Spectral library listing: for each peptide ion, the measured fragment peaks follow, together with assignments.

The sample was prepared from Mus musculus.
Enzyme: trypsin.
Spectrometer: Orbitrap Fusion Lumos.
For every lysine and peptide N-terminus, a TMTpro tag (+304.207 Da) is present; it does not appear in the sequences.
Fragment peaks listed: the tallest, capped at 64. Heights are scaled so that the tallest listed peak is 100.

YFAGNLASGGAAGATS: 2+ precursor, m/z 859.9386
```
857.447 ... 100 = b5
970.532 ... 69 = b6
1041.569 ... 40 = b7
686.383 ... 28 = b3
615.346 ... 20 = b2
743.404 ... 20 = b4
468.278 ... 19 = b1
1242.643 ... 14 = b10
942.537 ... 10 = a6
1128.601 ... 9 = b8
317.146 ... 8 = y4-H2O
207.098 ... 7 = y2
260.124 ... 7 = y3-H2O
1167.613 ... 6 = b9-H2O
829.453 ... 6 = a5
1224.634 ... 6 = b10-H2O
189.087 ... 6 = y2-H2O
273.119 ... 6 = int ASGG
1110.590 ... 5 = b8-H2O
383.168 ... 5
230.114 ... 5 = int GAT
440.283 ... 5 = a1
202.082 ... 5 = int SGG
299.135 ... 5
1024.543 ... 5 = b7-NH3
388.183 ... 4 = y5-H2O
344.157 ... 4
301.151 ... 4 = int AGAT
1313.681 ... 4 = b11
243.109 ... 4 = int AGN
326.146 ... 4
454.205 ... 4
200.103 ... 4 = int GAA
171.076 ... 3
925.512 ... 3
283.140 ... 3
1185.620 ... 3 = b9
587.351 ... 3 = a2
812.426 ... 3
186.087 ... 3 = int GGA
305.215 ... 3 = tag ion
257.124 ... 3 = int GGAA
370.172 ... 3
255.109 ... 3
472.215 ... 2
1093.567 ... 2
856.446 ... 2
240.134 ... 2
212.103 ... 2 = int GAT-H2O
155.081 ... 2
1295.671 ... 2 = b11-H2O
401.178 ... 2
658.389 ... 2 = a3
230.170 ... 2
245.125 ... 2
217.082 ... 2
228.098 ... 2
953.508 ... 2 = b6-NH3
996.547 ... 2
1013.573 ... 2 = a7
760.431 ... 2
242.114 ... 2
229.129 ... 2
415.194 ... 2
```
Probability: 0.99

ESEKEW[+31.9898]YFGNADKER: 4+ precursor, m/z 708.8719
```
1416.740 ... 100 = precursor^2
522.358 ... 92
1416.849 ... 76
2672.334 ... 76
548.185 ... 73
451.321 ... 70
736.465 ... 55 = y3
1353.700 ... 50
175.119 ... 49 = y1
477.147 ... 44
230.170 ... 43
2511.195 ... 42
635.443 ... 41
665.313 ... 34
706.481 ... 31
1429.747 ... 26 = b6
891.115 ... 26
305.215 ... 24 = tag ion
2494.179 ... 23
711.247 ... 22
434.258 ... 22 = b1
1282.699 ... 21
1125.659 ... 19
1093.590 ... 18 = y7
538.353 ... 17
779.497 ... 17
2061.188 ... 17
388.289 ... 17
676.859 ... 16
1604.766 ... 16 = y10-NH3
1255.604 ... 15
1228.702 ... 15
860.482 ... 14
2654.311 ... 14
1240.664 ... 13 = y8
869.542 ... 13
348.104 ... 13
245.077 ... 12
682.063 ... 12
2541.185 ... 12
323.226 ... 12
1254.700 ... 11
330.094 ... 11
2627.284 ... 10
651.436 ... 10
782.283 ... 10
530.173 ... 10
1739.881 ... 10 = b8
136.076 ... 10 = Imm-Y
922.531 ... 9 = y5
647.302 ... 9
1211.677 ... 9 = b5
1592.813 ... 9 = b7
110.071 ... 9
418.299 ... 9
120.081 ... 9 = Imm-F
856.446 ... 8
576.327 ... 8
701.379 ... 8
2547.216 ... 8
581.346 ... 8
2373.145 ... 7
1247.089 ... 7
1059.580 ... 7
```
Probability: 0.90